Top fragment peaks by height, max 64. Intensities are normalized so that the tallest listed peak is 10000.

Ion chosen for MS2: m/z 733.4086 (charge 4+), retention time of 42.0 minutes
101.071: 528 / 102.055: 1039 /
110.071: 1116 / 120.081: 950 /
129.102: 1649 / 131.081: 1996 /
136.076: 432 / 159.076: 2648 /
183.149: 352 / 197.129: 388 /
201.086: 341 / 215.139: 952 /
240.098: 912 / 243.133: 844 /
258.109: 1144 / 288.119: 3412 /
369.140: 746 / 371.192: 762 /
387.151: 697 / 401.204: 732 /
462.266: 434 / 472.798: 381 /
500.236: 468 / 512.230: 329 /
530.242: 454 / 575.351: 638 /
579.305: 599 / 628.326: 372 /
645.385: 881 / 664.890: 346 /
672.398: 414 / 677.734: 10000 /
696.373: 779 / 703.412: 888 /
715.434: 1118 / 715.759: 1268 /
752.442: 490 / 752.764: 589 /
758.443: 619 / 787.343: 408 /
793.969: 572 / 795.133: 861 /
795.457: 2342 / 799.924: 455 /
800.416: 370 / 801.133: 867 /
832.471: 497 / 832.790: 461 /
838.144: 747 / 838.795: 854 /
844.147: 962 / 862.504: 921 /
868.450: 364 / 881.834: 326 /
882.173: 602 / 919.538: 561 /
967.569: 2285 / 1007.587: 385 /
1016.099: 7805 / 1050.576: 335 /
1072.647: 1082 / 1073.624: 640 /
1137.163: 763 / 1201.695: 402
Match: SAELEQELPPLHFRLPELKQLLSSR, probability 99%
PTMs: none | Molecular formula: C132H216N36O39 | Precursor error: +0.9 ppm | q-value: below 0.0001 | Precursor neutral mass: 2929.605 Da | Order taken from the database: S1-A2, P10-L11, F13-P16, L22-R25
Fragment annotation:
ion	m/z
y4	462.266
y5	575.351
y6	703.412
y8++	472.798
y9	1073.624
y13++	793.969
y14++	862.504
y16++	967.569
y16+++	645.385
y17++	1016.099
y17+++	677.734
y18++	1072.647
y18+++	715.434
y19++	1137.163
y19+++	758.443
y20+++	801.133
y21+++	844.147
y22+++	881.834
b2	159.076
b3	288.119
b4	401.204
b5	530.242
b7	787.343
b18++	1050.576
y17-NH3++	1007.587
b5-H2O	512.230
a2	131.081
AE internal	201.086
EL-CO internal	215.139
EQ-H2O internal	240.098
EL internal	243.133
EQ internal	258.109
EQE-H2O internal	369.140
LEQ internal	371.192
EQE internal	387.151
ELEQ internal	500.236
imm(Q)	101.071
imm(E)	102.055
imm(H)	110.071
imm(F)	120.081
y22+++ 13C	882.173

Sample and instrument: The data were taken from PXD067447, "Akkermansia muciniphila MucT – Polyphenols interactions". The sample comes from Akkermansia muciniphila ATCC BAA-835. Sample conditions: strain: MucT (ATCC BAA-835); material: cells; medium: basal medium; treatment: vehicle control; time: 21 h. Peptides were generated by digestion with trypsin. The instrument in this experiment was Orbitrap Exploris 480; ions were fragmented by HCD.